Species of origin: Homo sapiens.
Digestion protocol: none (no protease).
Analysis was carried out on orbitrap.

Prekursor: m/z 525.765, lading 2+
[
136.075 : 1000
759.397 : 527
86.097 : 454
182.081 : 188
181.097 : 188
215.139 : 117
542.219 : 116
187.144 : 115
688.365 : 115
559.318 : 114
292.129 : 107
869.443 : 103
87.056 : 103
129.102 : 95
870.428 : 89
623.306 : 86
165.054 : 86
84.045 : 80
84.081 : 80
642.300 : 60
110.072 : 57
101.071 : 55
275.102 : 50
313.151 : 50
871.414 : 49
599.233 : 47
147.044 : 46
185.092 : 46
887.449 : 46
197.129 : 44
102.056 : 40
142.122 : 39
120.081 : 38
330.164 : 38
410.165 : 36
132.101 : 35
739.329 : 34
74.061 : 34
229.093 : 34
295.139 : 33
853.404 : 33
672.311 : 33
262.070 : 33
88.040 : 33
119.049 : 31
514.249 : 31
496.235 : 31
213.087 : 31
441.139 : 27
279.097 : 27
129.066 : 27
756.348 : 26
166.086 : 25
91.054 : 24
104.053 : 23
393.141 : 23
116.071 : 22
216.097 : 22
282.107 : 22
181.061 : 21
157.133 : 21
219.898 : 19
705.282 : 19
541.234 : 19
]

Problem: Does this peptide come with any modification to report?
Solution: None to report.

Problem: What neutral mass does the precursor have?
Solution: 1049.515 Da; that is (m/z − 1.00728) times 2.

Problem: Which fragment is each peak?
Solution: {"y(1)": 132.10, "y(5)": 559.32, "y(6)": 688.37, "y(7)": 759.40, "y(8)": 887.45, "b(2)": 292.13, "y(8)-H2O": 869.44, "y(8)-NH3": 870.43, "b(2)-NH3": 275.10, "immonium E-H2O": 84.05, "immonium L/I": 86.10, "immonium Q": 101.07, "immonium E": 102.06, "immonium Y": 136.08}

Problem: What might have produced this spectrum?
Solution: YQAEAREAL, 0.99

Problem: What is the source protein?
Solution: Lysine-specific demethylase 5C (KDM5C, P41229), residues 883 to 891 (not unique: other genes encoding it, 1).